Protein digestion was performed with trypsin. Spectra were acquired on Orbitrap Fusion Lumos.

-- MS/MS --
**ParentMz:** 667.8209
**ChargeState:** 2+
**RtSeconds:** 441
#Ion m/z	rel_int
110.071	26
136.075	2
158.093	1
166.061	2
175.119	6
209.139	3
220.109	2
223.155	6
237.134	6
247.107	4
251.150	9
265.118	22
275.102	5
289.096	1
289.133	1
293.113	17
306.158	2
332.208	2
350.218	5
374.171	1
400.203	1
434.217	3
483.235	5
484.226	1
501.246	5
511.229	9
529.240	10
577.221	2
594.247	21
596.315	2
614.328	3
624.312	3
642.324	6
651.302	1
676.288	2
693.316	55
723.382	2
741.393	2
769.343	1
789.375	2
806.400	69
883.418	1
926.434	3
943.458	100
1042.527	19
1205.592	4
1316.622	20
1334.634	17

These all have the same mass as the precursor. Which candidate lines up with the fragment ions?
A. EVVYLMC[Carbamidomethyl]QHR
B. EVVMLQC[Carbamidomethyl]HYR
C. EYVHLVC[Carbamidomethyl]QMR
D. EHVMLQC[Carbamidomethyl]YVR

C fits best. Count the b and y ions that match: 2 for A, 2 for B, 13 for C and 2 for D.

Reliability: very strong, 99%
Peak identities:
110.071 imm. H
136.075 imm. Y
158.093 y1-NH3
175.119 y1
209.139 VH-CO internal
223.155 HL-CO internal
237.134 VH internal
251.150 HL internal
265.118 a2
275.102 b2-H2O
289.096 C[Carbamidomethyl]Q internal
289.133 y2-NH3
293.113 b2
306.158 y2
350.218 VHL internal
374.171 b3-H2O
434.217 y3
501.246 a4
511.229 b4-H2O
529.240 b4
577.221 y4-NH3
594.247 y4
614.328 a5
624.312 b5-H2O
642.324 b5
676.288 y5-NH3
693.316 y5
723.382 b6-H2O
741.393 b6
789.375 y6-NH3
806.400 y6
883.418 b7-H2O
926.434 y7-NH3
943.458 y7
1042.527 y8
1205.592 y9
1334.634 parent